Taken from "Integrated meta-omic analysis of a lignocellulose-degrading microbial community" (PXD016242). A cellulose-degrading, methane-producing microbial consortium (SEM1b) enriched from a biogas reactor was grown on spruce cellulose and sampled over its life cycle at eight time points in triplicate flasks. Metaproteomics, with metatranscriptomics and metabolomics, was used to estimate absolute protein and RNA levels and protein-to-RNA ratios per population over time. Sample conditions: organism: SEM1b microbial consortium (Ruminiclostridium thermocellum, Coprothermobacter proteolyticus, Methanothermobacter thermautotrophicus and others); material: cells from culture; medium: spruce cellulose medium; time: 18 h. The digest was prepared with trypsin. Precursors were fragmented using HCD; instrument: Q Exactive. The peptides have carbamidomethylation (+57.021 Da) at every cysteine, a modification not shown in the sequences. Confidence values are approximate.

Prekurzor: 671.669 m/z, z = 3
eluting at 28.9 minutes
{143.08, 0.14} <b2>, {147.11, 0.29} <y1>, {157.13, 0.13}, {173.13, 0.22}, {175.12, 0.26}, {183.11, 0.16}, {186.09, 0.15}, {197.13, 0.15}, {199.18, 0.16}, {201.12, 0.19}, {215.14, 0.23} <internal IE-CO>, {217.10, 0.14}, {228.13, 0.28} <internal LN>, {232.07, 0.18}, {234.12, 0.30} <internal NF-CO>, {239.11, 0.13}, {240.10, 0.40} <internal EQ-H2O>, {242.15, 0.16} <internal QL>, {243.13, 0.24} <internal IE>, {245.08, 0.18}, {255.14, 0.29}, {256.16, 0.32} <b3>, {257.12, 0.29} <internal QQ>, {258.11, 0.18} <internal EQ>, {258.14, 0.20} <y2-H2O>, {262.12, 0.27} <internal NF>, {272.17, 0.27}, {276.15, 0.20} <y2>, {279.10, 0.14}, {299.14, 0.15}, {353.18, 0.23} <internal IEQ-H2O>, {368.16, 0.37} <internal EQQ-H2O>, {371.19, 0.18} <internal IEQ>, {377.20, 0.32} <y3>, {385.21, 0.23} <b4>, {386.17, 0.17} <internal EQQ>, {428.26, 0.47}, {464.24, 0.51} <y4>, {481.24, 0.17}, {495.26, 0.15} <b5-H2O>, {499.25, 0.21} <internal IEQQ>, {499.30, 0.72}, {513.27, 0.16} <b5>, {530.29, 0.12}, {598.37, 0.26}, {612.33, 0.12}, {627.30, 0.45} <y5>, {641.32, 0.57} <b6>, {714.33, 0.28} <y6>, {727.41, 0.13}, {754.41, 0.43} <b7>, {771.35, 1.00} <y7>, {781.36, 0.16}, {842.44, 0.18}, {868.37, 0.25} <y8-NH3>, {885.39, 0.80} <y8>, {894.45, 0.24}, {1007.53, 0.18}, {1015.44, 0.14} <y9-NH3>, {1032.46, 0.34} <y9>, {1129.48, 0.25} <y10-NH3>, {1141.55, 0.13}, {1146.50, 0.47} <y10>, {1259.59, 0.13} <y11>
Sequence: AAIEQQLLNFNGSYSTEK
Assignment confidence: confident, 99%
Modified residues: none
Molecular formula: C88H137N23O31
Matched intensity: 66%
Bond coverage: 16 of 17
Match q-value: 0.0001
Protein match: Transcription termination/antitermination protein NusA (nusA, A3DE47)
Residues: 345-362
Species: Acetivibrio thermocellus
Precursor neutral mass: 2011.985 Da
Stretches of unproven order: none
Probable second peptide in the scan: ACLLGHEILYDEVAGVPR (3+, m/z 671.35): y1 175.12, b2 232.07, y2 272.17, y4 428.26, y5 499.30, y6 598.37, y7 727.41, b7 781.36, y8 842.44, b8 894.45, b9 1007.53